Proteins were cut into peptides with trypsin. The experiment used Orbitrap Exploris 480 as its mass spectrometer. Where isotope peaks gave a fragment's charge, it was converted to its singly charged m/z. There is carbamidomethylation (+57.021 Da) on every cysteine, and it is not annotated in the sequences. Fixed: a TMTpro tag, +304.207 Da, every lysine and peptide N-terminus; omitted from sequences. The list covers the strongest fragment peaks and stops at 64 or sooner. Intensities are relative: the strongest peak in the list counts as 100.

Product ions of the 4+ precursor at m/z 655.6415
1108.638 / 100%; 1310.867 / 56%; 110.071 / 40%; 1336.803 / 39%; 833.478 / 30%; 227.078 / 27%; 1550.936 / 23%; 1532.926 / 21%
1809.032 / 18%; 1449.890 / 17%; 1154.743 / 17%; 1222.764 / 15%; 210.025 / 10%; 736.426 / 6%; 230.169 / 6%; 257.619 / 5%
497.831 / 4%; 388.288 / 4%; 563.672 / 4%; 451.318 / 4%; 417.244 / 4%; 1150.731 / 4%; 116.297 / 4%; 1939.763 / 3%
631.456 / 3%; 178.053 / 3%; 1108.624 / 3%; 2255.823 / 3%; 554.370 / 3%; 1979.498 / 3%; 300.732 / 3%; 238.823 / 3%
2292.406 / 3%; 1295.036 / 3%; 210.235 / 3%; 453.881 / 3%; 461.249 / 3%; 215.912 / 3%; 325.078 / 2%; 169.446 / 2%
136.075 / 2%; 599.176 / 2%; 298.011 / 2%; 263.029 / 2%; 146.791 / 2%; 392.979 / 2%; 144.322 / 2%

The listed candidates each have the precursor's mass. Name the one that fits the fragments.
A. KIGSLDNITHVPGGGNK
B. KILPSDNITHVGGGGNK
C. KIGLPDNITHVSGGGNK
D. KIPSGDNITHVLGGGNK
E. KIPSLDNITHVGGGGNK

Candidate A, KIGSLDNITHVPGGGNK. Counting the matched b and y ions gives 10 for A, 2 for B, 2 for C, 2 for D and 2 for E.

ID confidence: 0.99
Ions assigned: imm. H at 110.071 | y(6)++ at 417.244 | y(1) at 451.318 | b(4)++ at 497.831 | b(5)++ at 554.370 | y(5) at 736.426 | y(6) at 833.478 | b(6) at 1222.764 | b(7) at 1336.803 | b(8) at 1449.890 | b(9)-H2O at 1532.926 | b(9) at 1550.936